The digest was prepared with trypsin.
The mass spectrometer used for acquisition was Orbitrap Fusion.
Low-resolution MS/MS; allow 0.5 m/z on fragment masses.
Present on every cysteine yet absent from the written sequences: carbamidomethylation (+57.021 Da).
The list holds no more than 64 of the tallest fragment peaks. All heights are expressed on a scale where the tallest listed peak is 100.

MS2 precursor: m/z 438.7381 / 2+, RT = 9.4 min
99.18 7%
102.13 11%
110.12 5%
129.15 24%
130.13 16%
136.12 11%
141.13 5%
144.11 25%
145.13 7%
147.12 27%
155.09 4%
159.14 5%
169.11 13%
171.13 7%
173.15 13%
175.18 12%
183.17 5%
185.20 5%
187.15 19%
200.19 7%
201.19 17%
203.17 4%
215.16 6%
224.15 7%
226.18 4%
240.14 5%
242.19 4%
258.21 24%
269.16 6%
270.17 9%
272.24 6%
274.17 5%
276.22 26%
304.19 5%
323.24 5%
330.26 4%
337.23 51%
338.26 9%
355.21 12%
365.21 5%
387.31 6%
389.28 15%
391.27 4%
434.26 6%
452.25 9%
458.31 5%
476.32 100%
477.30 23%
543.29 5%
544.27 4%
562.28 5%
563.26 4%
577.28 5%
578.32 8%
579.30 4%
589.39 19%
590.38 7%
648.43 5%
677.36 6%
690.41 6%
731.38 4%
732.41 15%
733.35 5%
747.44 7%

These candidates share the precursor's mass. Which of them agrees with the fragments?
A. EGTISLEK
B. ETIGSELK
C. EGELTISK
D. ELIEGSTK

A, peptide EGTISLEK.

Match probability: 99%
Annotation: a1 (102.13); y1-H2O (129.15); y1 (147.12); a2 (159.14); b2-H2O (169.11); b2 (187.15); y2-H2O (258.21); b3-H2O (270.17); y2 (276.22); y3 (389.28); y4-H2O (458.31); y4 (476.32); y4 iso1 (477.30); y5 (589.39); y5 iso1 (590.38); y6 (690.41); y7 (747.44)